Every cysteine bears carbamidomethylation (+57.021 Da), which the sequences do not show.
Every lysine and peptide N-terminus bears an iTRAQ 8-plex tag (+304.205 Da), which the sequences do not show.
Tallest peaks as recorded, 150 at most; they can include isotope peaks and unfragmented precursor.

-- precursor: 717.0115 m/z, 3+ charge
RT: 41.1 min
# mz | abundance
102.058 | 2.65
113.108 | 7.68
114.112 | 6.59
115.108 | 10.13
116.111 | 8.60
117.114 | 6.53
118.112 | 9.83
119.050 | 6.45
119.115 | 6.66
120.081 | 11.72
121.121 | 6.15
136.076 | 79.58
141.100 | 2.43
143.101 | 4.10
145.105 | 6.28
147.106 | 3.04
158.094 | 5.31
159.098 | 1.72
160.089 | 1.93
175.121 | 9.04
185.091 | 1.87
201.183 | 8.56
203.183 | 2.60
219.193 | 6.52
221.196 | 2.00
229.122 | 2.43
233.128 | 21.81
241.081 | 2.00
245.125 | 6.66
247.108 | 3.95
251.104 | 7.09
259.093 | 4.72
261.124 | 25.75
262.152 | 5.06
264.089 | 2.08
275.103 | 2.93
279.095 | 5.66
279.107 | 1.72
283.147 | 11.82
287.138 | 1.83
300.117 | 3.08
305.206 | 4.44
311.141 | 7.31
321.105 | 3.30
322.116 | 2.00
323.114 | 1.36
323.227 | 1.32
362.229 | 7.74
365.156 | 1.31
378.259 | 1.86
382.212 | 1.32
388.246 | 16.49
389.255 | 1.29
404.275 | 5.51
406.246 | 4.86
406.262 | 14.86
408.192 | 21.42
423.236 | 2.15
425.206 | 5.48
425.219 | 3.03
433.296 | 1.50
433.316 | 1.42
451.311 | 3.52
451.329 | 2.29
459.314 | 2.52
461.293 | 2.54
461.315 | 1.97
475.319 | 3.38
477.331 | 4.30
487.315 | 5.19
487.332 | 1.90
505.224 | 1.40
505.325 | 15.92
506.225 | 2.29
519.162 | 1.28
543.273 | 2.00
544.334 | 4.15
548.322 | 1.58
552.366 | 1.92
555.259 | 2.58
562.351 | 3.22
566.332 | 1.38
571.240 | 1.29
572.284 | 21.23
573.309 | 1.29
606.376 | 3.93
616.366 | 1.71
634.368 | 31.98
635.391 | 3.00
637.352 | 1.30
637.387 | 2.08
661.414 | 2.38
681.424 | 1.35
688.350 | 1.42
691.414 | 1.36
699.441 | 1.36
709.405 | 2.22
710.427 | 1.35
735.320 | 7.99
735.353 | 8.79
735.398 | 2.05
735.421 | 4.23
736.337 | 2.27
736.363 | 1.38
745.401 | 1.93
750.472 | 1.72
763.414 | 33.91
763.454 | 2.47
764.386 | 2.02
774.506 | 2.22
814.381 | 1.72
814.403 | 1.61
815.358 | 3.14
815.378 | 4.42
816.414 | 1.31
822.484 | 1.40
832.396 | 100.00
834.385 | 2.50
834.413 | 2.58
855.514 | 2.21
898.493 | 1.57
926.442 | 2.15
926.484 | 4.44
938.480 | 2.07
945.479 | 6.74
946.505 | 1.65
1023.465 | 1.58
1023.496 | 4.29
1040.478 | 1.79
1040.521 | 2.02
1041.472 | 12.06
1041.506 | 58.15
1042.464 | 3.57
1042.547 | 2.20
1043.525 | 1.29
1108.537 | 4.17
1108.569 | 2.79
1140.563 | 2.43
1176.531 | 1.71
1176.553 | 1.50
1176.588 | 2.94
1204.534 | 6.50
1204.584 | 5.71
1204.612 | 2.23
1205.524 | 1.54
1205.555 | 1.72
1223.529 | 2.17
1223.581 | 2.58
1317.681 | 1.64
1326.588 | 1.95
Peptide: TVEEYDYLPYFYSR (high, 99%)
Formula: C95[13C]7H141N20[15N]O30
Theoretical neutral mass: 2148.0358 Da
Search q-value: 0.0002
Taxon: Arachis hypogaea
Measured neutral mass: 2148.013 Da
Peak annotations: 832.396 y6, 136.076 Imm-Y, 1041.506 b6, 763.414 b4, 634.368 b3, 261.124 int. PY, 233.128 int. PY-CO, 408.192 y3-NH3, 572.284 y4, 505.325 b2, 406.262 b1, 283.147 int. YF-CO, 115.108 reporter ion, 118.112 reporter ion, 175.121 y1, 735.353 y5, 116.111 reporter ion, 113.108 reporter ion, 311.141 int. YF, 251.104 int. YS, 945.479 y7, 119.115 reporter ion, 245.125 y2-NH3, 114.112 reporter ion, 117.114 reporter ion, 121.121 reporter ion, 1204.584 b7, 158.094 y1-NH3, 487.315 b2-H2O, 262.152 y2, 259.093 int. EE, 926.484 b5, 815.378 y6-NH3, 477.331 a2, 1023.496 b6-H2O, 735.421 a4, 1108.537 y8, 606.376 a3, 425.219 y3, 555.259 y4-NH3, 1223.581 y9, 241.081 int. EE-H2O, 745.401 b4-H2O, 378.259 a1, 1205.555 y9-H2O, 159.098 y1-NH3 13C, 814.381 y6-H2O, 616.366 b3-H2O, 1317.681 b8

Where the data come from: Taxonomy: Arachis hypogaea. Sample conditions: run type: fraction series; material: shell; extract: high-pH reversed-phase peptide fraction; itraq channels: mixed treatment conditions. Enzymatic digestion was performed using trypsin. For these measurements the instrument was TripleTOF 5600.